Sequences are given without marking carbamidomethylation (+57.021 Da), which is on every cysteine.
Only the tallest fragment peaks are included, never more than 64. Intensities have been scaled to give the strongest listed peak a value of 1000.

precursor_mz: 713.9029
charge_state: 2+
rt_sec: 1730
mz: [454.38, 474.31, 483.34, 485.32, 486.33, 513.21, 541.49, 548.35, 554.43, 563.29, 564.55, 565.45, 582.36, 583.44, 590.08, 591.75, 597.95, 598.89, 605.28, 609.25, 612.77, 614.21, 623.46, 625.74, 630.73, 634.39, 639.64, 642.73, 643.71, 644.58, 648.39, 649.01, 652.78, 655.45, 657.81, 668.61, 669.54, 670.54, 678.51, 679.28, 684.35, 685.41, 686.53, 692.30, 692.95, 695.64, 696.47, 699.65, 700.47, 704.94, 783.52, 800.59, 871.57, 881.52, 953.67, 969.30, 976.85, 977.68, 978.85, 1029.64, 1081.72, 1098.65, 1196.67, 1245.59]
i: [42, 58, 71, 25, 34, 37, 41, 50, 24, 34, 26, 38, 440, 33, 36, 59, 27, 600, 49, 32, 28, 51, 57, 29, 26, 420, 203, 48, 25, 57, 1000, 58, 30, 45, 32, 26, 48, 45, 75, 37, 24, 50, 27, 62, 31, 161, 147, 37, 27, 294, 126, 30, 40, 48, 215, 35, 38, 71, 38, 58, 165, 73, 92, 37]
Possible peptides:
  AVNISAARGLQDVL: confident
Mods: none; Mass error: -1.9 ppm; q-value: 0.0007; Protein: T-complex protein 1 subunit zeta (CCT6A, P40227); Organism: Homo sapiens
Identified fragments:
y4: 474.31
b5: 485.32
b12^2: 598.89
b13-H2O^2: 639.64
b13^2: 648.39
p-H2O^2: 704.94
b8: 783.52
y7: 800.59
y8: 871.57
b10: 953.67
y10: 1029.64
b11: 1081.72
b12: 1196.67

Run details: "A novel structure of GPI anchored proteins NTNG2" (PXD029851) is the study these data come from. The sample is from Homo sapiens. Experimental condition: strain: Expi293F; material: purified protein from PI-PLC-released cell supernatant; genotype: transient expression of HA-NTNG2; extract: HA affinity purification, in-gel chymotrypsin digest. Digested with chymotrypsin. Instrument: LTQ Orbitrap Velos. Fragment m/z values are accurate only to about 0.5.